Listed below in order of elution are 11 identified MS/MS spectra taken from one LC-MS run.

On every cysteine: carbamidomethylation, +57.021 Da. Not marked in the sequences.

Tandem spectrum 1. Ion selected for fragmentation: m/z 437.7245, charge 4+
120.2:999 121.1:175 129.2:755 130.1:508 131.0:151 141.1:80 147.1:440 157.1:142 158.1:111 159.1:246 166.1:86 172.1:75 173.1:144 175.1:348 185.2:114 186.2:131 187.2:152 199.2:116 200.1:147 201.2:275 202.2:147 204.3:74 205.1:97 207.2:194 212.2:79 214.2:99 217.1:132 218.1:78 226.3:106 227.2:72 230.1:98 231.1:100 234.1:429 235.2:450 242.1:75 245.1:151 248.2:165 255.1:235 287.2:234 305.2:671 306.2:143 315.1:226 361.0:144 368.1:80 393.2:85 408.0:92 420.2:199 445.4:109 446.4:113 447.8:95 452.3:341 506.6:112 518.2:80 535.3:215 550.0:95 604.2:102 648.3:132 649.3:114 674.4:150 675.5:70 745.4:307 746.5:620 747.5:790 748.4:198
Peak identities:
147.1 → y1
248.2 → y2
305.2 → y3
452.3 → y4
746.5 → b7
535.3 → b10(2+)
129.2 → y1-H2O
287.2 → y3-H2O
245.1 → b2-NH3
234.1 → a2
120.2 → Imm-F
Interpretation: NFSDGKPHSVNIFGTK, probability 90%

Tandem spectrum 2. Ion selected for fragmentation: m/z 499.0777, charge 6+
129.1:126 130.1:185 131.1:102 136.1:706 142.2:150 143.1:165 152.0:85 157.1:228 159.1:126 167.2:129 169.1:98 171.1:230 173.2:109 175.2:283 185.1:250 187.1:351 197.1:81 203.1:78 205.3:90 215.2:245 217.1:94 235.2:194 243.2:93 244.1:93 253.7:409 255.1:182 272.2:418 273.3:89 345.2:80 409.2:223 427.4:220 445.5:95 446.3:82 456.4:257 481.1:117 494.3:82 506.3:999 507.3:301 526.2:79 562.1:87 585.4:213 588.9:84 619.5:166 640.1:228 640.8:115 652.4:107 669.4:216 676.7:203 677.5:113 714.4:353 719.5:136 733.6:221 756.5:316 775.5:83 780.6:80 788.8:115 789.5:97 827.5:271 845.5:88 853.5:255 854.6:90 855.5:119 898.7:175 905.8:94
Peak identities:
175.2 → y1
272.2 → y2
409.2 → y3
205.3 → y3(2+)
506.3 → y4
253.7 → y4(2+)
669.4 → y5
756.5 → y6
853.5 → y7
427.4 → y7(2+)
215.2 → b2
157.1 → y1-H2O
652.4 → y5-NH3
187.1 → a2
136.1 → Imm-Y
507.3 → y4 13C
854.6 → y7 13C
Interpretation: LTTDQLDGFRQEHSHSGGGLPSYPHPR, probability 90%

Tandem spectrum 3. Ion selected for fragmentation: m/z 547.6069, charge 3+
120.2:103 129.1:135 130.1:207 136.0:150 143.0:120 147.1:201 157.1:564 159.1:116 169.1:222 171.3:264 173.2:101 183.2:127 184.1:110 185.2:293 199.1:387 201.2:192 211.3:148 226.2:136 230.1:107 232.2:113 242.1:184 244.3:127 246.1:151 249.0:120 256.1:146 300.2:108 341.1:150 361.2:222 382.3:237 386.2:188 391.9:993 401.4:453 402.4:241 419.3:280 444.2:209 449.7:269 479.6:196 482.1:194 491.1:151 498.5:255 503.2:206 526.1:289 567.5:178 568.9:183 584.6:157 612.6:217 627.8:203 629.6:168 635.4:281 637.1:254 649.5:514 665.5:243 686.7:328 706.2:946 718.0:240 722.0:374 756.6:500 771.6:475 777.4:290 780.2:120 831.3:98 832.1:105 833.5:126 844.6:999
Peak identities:
419.3 → y3
635.4 → y5
706.2 → y6
185.2 → b2
256.1 → b3
401.4 → y3-H2O
157.1 → a2 or y1-H2O
Interpretation: AIAAHDVEQATDIMR, probability 95%

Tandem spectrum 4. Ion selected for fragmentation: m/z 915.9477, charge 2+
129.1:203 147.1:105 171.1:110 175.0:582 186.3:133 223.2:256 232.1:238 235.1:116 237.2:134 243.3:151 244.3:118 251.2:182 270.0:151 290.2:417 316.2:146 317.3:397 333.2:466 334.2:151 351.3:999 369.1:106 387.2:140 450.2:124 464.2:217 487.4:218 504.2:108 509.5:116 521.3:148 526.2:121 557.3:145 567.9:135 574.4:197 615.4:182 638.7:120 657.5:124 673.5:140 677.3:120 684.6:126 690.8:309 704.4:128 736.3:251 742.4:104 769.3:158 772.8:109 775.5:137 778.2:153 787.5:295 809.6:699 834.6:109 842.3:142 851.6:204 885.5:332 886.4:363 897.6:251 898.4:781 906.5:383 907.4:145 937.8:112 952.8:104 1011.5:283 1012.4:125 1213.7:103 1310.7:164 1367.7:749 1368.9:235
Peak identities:
175.0 → y1
290.2 → y2
704.4 → y5
775.5 → y6
1011.5 → y8
1213.7 → y10
1310.7 → y11
1367.7 → y12
684.6 → y12(2+)
809.6 → y14(2+)
351.3 → b3
464.2 → b4
521.3 → b5
657.5 → b12(2+)
387.2 → y3-H2O
333.2 → b3-H2O
504.2 → b5-NH3
186.3 → a2
677.3 → a7
906.5 → p-H2O(2+)
1012.4 → y8 13C
Interpretation: NVHIGPSDHVAWLDDR, probability 99%

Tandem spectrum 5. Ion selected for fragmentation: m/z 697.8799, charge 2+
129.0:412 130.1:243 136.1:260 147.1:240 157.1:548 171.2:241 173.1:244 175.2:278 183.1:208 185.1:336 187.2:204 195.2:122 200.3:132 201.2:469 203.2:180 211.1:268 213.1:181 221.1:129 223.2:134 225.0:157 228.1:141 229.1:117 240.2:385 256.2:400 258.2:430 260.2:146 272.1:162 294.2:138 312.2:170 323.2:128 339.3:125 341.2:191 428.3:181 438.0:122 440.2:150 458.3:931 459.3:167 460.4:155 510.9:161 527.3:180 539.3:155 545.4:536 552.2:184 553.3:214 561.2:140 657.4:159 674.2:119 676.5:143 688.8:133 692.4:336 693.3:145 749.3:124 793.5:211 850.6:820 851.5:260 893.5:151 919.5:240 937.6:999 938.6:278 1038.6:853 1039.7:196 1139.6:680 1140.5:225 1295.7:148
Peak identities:
147.1 → y1
260.2 → y2
692.4 → y6
793.5 → y7
850.6 → y8
937.6 → y9
1038.6 → y10
1139.6 → y11
1295.7 → y13
157.1 → b2
256.2 → b3
339.3 → b4-H2O
440.2 → b5-H2O
527.3 → b6-H2O
129.0 → a2 or y1-H2O
458.3 → y4 or b5
545.4 → y5 or b6
919.5 → b10-H2O or y9-H2O
688.8 → p-H2O(2+)
693.3 → y6 13C
851.5 → y8 13C
938.6 → y9 13C
1039.7 → y10 13C
1140.5 → y11 13C
Interpretation: VGVTTSGTFSPTLK, probability 99%

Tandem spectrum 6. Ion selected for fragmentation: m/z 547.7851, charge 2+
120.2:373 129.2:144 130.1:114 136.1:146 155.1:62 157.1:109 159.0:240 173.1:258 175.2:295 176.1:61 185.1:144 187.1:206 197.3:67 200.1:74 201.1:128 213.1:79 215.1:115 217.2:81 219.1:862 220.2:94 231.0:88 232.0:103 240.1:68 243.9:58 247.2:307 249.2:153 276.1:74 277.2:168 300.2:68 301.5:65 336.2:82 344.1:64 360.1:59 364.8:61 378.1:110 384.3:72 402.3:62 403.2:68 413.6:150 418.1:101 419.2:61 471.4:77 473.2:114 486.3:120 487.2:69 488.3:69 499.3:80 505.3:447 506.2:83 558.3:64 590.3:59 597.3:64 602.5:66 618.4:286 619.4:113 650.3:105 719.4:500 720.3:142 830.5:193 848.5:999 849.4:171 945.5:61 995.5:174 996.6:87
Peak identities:
175.2 → y1
232.0 → y2
505.3 → y4
618.4 → y5
719.4 → y6
848.5 → y7
995.5 → y8
247.2 → b2
590.3 → b5
157.1 → y1-H2O
215.1 → y2-NH3
488.3 → y4-NH3
830.5 → y7-H2O
219.1 → a2
120.2 → Imm-F
159.0 → Imm-W
506.2 → y4 13C
619.4 → y5 13C
720.3 → y6 13C
849.4 → y7 13C
996.6 → y8 13C
Interpretation: VFETLSWGR, probability 99%

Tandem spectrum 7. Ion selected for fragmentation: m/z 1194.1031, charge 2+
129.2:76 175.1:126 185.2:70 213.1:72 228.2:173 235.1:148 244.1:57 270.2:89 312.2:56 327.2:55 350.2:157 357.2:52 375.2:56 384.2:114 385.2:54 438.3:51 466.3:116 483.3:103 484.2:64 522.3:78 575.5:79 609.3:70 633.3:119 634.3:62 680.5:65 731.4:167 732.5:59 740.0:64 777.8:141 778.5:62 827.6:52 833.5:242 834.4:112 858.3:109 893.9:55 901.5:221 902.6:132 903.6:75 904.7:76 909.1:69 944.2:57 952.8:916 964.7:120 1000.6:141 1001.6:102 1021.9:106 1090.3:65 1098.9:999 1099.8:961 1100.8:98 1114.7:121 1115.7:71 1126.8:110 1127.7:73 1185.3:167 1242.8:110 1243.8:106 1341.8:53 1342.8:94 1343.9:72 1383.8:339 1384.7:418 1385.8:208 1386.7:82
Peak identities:
175.1 → y1
633.3 → y5
1126.8 → y10
1342.8 → y12
777.8 → y14(2+)
952.8 → y17(2+)
213.1 → b2
833.5 → b8
466.3 → b5-H2O
185.2 → a2
1185.3 → p-H2O(2+)
634.3 → y5 13C
834.4 → b8 13C
1127.7 → y10 13C
1343.9 → y12 13C
Interpretation: IVVGDPHDPDTDLGPLISYAHR, probability 90%

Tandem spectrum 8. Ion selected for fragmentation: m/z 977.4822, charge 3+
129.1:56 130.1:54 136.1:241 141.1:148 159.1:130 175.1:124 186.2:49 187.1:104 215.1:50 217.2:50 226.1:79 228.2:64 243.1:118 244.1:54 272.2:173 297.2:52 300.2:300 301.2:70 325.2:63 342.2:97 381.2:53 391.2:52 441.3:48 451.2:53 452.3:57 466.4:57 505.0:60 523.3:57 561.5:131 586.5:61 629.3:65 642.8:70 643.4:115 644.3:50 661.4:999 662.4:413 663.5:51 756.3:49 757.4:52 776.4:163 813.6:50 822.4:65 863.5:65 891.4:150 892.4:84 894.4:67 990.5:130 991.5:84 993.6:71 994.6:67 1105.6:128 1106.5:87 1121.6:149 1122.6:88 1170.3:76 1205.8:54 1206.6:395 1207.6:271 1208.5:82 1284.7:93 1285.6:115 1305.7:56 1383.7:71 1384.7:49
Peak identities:
175.1 → y1
451.2 → y3
226.1 → y3(2+)
661.4 → y5
776.4 → y6
891.4 → y7
990.5 → y8
1105.6 → y9
1206.6 → y10
1305.7 → y11
300.2 → b2
894.4 → b8
993.6 → b9
1121.6 → b10
561.5 → b10(2+)
1284.7 → b11
642.8 → b11(2+)
1383.7 → b12
813.6 → b14(2+)
272.2 → a2
136.1 → Imm-Y
159.1 → Imm-W
662.4 → y5 13C
892.4 → y7 13C
991.5 → y8 13C
1106.5 → y9 13C
1122.6 → b10 13C
1207.6 → y10 13C
1384.7 → b12 13C
Interpretation: LWLDAGHTVQYVQNVTDVDDPLFER, probability 99%

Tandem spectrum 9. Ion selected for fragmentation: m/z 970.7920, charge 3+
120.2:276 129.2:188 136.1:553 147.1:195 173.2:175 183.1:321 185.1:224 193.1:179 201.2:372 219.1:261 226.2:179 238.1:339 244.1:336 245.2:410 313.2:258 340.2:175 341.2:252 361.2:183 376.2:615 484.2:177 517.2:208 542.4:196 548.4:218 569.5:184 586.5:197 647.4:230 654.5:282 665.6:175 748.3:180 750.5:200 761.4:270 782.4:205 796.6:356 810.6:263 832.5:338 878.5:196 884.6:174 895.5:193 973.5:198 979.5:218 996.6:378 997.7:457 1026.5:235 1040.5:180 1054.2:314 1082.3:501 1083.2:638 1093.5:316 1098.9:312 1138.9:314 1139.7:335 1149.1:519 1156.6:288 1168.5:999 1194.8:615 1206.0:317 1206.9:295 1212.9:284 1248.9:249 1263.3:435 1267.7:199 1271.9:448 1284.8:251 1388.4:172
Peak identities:
517.2 → y5
654.5 → y6
782.4 → y7
895.5 → y8
996.6 → y9
1267.7 → y12
1082.3 → y19(2+)
1194.8 → y21(2+)
376.2 → b3
748.3 → b6
1026.5 → b8
979.5 → y9-NH3
219.1 → a2
548.4 → y10(2+) or y15(3+)
878.5 → y16(2+) or y8-NH3
120.2 → Imm-F
136.1 → Imm-Y
Interpretation: MDEFPQDYELFDLGDVTLQHGATLR, probability 99%

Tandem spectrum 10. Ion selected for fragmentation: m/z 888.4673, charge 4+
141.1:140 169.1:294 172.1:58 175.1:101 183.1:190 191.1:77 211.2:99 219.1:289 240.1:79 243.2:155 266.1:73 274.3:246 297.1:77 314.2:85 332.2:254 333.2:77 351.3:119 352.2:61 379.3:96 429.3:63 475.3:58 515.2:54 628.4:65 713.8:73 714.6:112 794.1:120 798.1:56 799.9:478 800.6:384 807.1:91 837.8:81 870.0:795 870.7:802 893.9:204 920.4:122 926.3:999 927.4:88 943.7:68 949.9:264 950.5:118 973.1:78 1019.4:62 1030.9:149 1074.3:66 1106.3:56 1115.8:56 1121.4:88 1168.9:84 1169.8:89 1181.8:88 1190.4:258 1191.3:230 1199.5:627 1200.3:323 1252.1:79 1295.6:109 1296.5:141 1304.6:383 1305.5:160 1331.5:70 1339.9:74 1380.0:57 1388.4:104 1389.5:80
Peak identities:
175.1 → y1
274.3 → y2
807.1 → y13(2+)
1199.5 → y21(2+)
799.9 → y21(3+)
837.8 → y22(3+)
1304.6 → y23(2+)
870.0 → y23(3+)
1339.9 → y24(2+)
893.9 → y24(3+)
1388.4 → y25(2+)
949.9 → y26(3+)
219.1 → b2
332.2 → b3
515.2 → y4-NH3
628.4 → y5-NH3
314.2 → b3-H2O
191.1 → a2
926.3 → y25(3+) or b10-H2O
Interpretation: FALMNGAAPAPLPAASELTDADRWILGRLEEVR, probability 90%

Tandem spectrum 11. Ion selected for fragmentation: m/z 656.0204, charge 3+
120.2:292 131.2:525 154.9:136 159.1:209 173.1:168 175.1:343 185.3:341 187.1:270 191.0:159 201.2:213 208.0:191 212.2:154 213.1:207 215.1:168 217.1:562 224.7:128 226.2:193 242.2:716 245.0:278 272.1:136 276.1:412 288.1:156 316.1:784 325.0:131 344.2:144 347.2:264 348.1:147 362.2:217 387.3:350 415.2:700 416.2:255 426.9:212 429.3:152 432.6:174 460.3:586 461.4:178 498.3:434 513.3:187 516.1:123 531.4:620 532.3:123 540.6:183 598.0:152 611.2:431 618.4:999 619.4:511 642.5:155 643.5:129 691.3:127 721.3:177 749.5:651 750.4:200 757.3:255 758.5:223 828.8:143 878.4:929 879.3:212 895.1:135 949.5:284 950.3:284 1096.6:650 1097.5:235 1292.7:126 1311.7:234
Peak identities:
175.1 → y1
276.1 → y2
347.2 → y3
460.3 → y4
531.4 → y5
618.4 → y6
749.5 → y7
878.4 → y8
949.5 → y9
1096.6 → y10
242.2 → b2
513.3 → y5-H2O
120.2 → Imm-F
461.4 → y4 13C
532.3 → y5 13C
619.4 → y6 13C
750.4 → y7 13C
879.3 → y8 13C
1097.5 → y10 13C
Interpretation: LQPFAVTIFAEMSALATR, probability 99%

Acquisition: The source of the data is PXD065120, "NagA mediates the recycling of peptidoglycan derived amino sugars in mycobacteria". Species of origin: Mycolicibacterium smegmatis. The sample: material: whole cells; medium: Middlebrook 7H9; time: mid-exponential phase (OD600 0.8); genotype: wild type. The protein sample was treated with trypsin for digestion. Instrument | Orbitrap Fusion. The fragment scans are low resolution (about ±0.5 m/z).